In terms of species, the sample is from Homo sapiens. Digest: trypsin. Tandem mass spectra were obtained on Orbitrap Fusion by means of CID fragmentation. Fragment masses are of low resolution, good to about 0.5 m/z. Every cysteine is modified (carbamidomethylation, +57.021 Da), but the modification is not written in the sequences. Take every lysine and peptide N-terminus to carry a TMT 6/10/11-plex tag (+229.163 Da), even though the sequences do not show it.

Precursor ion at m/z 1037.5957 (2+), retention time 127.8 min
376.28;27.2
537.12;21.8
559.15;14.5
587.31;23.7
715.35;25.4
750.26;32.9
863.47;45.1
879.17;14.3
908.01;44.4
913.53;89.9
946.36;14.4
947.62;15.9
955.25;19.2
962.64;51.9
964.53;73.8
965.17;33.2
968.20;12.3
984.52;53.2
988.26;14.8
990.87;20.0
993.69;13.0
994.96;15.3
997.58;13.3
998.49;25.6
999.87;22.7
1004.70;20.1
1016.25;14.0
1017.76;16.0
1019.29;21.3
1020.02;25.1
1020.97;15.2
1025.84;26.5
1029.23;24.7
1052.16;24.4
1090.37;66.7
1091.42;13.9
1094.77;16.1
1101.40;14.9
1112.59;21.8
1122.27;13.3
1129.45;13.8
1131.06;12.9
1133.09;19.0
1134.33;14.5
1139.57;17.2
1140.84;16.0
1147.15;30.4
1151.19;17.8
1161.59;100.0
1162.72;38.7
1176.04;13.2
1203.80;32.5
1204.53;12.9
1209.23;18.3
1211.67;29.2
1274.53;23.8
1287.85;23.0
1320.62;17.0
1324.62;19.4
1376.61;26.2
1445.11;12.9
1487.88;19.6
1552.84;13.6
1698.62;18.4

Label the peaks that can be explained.
y1 +K at 376.28; y4 +PEI at 715.35; y6 +PT at 913.53; y7 +A at 984.52; y8 +Q at 1112.59; y9 +V at 1211.67; y10 +I at 1324.62; y11 +Y at 1487.88; b3 +EEV at 587.31; b4 +Y at 750.26; b5 +I at 863.47; b6 +V at 962.64; b8 +QA at 1161.59; a3 at 559.15; b8+i at 1162.72

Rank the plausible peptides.
EEVYIVQAPTPEIK
Probability correct: 99%

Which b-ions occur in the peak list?
b3, b4, b5, b6 and b8.

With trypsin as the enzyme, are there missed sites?
No.